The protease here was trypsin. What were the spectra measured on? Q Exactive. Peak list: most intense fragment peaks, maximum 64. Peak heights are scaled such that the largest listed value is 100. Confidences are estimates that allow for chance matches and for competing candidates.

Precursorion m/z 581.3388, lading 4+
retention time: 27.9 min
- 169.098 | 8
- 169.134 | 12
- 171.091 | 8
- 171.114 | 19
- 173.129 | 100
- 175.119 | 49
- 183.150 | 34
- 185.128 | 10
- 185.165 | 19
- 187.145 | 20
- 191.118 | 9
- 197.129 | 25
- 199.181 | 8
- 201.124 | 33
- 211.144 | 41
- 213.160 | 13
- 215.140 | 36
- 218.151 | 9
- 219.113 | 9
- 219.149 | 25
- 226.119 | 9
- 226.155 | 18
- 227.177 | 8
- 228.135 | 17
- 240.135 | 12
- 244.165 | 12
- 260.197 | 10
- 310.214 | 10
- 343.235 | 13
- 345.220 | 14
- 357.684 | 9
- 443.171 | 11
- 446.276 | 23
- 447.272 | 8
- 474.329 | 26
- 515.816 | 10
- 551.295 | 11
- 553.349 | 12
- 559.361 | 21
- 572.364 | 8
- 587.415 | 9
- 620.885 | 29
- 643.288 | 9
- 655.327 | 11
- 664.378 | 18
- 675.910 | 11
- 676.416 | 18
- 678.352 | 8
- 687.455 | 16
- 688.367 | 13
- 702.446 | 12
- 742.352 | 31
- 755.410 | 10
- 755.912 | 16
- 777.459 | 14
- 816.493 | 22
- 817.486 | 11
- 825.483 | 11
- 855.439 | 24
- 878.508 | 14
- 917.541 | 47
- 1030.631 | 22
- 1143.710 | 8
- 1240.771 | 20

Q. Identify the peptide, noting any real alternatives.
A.
* SLSM[+15.9949]HAVLVQPLLTEKITGLR, 0.99

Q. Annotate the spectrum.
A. 175.119 y1, 345.220 y3, 446.276 y4, 559.361 y5, 687.455 y6, 816.493 y7, 917.541 y8, 1030.631 y9, 515.816 y9^2, 1143.710 y10, 572.364 y10^2, 1240.771 y11, 620.885 y11^2, 201.124 b2, 643.288 b6, 742.352 b7, 855.439 b8, 675.910 y12-H2O^2, 173.129 a2, 171.114 int. AV, 183.150 int. PL-CO, 185.165 int. VL-CO, 187.145 int. LT-CO, 197.129 int. LT-H2O, 199.181 int. LL-CO, 211.144 int. PL, 213.160 int. VL, 215.140 int. LT, 226.119 int. QP, 227.177 int. LL, 228.135 int. VQ, 343.235 int. KIT, 443.171 int. SM[+15.9949]HA, 676.416 y12-H2O^2+i

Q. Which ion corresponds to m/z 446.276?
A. The signal at m/z 446.276 corresponds to y4, namely the last 4 residues (TGLR), charge 1+.

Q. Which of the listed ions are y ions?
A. y1, y3, y4, y5, y6, y7, y8, y9, y10 and y11.